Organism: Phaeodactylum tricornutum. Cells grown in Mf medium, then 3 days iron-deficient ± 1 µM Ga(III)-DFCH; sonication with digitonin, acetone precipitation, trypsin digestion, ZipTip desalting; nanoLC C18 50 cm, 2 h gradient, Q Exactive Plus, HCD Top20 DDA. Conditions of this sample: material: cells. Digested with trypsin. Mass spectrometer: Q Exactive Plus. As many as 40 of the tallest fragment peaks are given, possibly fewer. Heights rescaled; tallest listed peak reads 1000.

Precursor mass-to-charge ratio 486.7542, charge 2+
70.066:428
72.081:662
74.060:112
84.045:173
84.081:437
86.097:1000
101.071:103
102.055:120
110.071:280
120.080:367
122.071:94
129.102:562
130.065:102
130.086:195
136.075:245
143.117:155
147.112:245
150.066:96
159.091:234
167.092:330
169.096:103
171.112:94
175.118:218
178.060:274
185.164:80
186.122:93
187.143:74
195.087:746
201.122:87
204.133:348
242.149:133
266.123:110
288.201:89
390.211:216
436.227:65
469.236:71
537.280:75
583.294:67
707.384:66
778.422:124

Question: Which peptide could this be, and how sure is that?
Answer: GHAGLFWGK
Reliability: 0.99

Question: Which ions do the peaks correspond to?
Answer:
ion	m/z
y1 +K	147.112
y2 +G	204.133
y3 +W	390.211
y4 +F	537.280
y6 +GL	707.384
y7 +A	778.422
b2 +GH	195.087
b3 +A	266.123
b5 +GL	436.227
b6 +F	583.294
y1-H2O	129.102
y1-NH3	130.086
y2-H2O	186.122
a2	167.092
internal GL-CO	143.117
internal GL	171.112
internal AGL	242.149
immonium K-NH3	84.081
immonium L/I	86.097
immonium H	110.071
immonium F	120.080
immonium W	159.091

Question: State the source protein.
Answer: Nitrate/nitrite transporter (PTTT1_LOCUS48196, A0A8J9X9F9), residues 434 to 442.

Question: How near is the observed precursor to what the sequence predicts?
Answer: The expected m/z is 486.7561, making the error -4.0 ppm.

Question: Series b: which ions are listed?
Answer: b2, b3, b5 and b6.